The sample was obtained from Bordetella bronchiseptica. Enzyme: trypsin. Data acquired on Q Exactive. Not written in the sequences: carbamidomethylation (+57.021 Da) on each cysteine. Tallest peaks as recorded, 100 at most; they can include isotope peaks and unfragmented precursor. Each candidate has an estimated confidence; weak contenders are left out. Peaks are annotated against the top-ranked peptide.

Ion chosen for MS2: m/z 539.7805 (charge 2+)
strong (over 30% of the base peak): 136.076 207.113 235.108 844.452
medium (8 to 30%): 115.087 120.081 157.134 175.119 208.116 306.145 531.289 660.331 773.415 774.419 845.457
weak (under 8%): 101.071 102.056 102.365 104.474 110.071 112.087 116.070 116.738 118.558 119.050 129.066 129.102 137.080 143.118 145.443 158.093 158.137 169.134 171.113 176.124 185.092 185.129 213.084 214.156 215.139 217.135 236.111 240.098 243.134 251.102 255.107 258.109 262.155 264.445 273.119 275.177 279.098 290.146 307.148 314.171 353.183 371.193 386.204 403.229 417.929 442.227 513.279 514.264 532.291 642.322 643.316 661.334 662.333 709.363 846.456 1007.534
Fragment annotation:
m/z 175.119: y1 +R
m/z 290.146: y2 +D
m/z 403.229: y3 +I
m/z 531.289: y4 +Q
m/z 660.331: y5 +E
m/z 773.415: y6 +L
m/z 844.452: y7 +A
m/z 235.108: b2 +AY
m/z 306.145: b3 +A
m/z 158.093: y1-NH3
m/z 273.119: y2-NH3
m/z 386.204: y3-NH3
m/z 513.279: y4-H2O
m/z 514.264: y4-NH3
m/z 642.322: y5-H2O
m/z 207.113: a2
m/z 157.134: int. AL-CO
m/z 185.129: int. AL
m/z 215.139: int. LE-CO
m/z 240.098: int. EQ-H2O
m/z 243.134: int. LE
m/z 258.109: int. EQ
m/z 314.171: int. ALE
m/z 353.183: int. LEQ-H2O
m/z 371.193: int. LEQ
m/z 442.227: int. ALEQ
m/z 101.071: immonium Q
m/z 102.056: immonium E
m/z 112.087: immonium R-NH3
m/z 136.076: immonium Y
m/z 137.080: immonium Y 13C
m/z 158.137: int. AL-CO 13C
m/z 176.124: y1 13C
m/z 208.116: a2 13C
m/z 236.111: b2 13C
m/z 307.148: b3 13C
m/z 532.291: y4 13C
m/z 661.334: y5 13C
m/z 662.333: y5 13C2
m/z 774.419: y6 13C
m/z 845.457: y7 13C
m/z 846.456: y7 13C2
Putative IDs:
1. AYALEQIDR 99%
Monoisotopic mass: 1077.5455 Da
Matched intensity: 89%
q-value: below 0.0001
Protein match: Isoleucine--tRNA ligase (ileS, Q7WKD5)
Position in protein: 124-132
Organism: Bordetella bronchiseptica